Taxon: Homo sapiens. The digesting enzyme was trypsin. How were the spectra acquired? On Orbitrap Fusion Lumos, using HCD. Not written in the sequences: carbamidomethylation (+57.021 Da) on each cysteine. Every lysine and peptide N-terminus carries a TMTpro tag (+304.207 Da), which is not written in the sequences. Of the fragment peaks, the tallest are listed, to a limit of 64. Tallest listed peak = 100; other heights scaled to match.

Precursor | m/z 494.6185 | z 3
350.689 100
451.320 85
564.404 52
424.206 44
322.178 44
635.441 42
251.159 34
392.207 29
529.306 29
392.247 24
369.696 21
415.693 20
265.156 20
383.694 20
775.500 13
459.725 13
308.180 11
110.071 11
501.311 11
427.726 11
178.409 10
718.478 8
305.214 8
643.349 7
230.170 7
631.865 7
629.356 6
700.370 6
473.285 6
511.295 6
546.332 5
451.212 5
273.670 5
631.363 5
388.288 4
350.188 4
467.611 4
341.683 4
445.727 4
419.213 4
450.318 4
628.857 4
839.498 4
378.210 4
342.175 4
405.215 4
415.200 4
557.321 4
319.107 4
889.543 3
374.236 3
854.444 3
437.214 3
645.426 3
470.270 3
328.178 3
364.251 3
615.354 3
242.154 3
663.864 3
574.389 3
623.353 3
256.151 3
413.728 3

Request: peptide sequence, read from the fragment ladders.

Taking the precursor at m/z 494.6185 with its charge of 3+, we get a neutral mass of 1480.834 Da.

y ions in order from the C-terminus, measured from water plus a proton (19.018):
y1 451.320: +432.302 = K(+304.21)
y2 564.404: +113.084 = L/I
y3 635.441: +71.037 = A
y5 839.498: +204.057 = maybe G + M(+15.99); order not shown
Spacing between the final y ion and MH+: 642.34 = a gap, not read here

b series, N-terminal residue first, counted from a proton (1.007):
b1 392.247: +391.240 = S with the terminal +304.21
b2 529.306: +137.059 = H
b3 643.349: +114.043 = N
b4 700.370: +57.021 = G

Between the cleavages of b 700.370 and y 635.441, by the precursor mass: 147.04 = M(+15.99)

Matched to SHNGM(+15.99)ALK, 1480.832 Da calc. Caveat: nothing in these steps tells L from I.

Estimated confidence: high, 99%
Ion assignments: 451.320 y1, 564.404 y2, 635.441 y3, 839.498 y5, 392.247 b1, 529.306 b2, 265.156 b2++, 643.349 b3, 322.178 b3++, 700.370 b4, 350.689 b4++, 424.206 b5++, 459.725 b6++, 718.478 y4-CH4SO, 775.500 y5-CH4SO, 889.543 y6-CH4SO, 511.295 b2-H2O, 256.151 b2-H2O++, 341.683 b4-H2O++, 342.175 b4-NH3++, 415.200 b5-H2O++, 415.693 b5-NH3++, 854.444 b6-CH4SO, 451.212 b6-NH3++, 364.251 a1, 501.311 a2, 615.354 a3, 473.285 precursor-CH4SO+++, 319.107 int. NGM(+15.99), 110.071 immonium H, 305.214 cleaved tag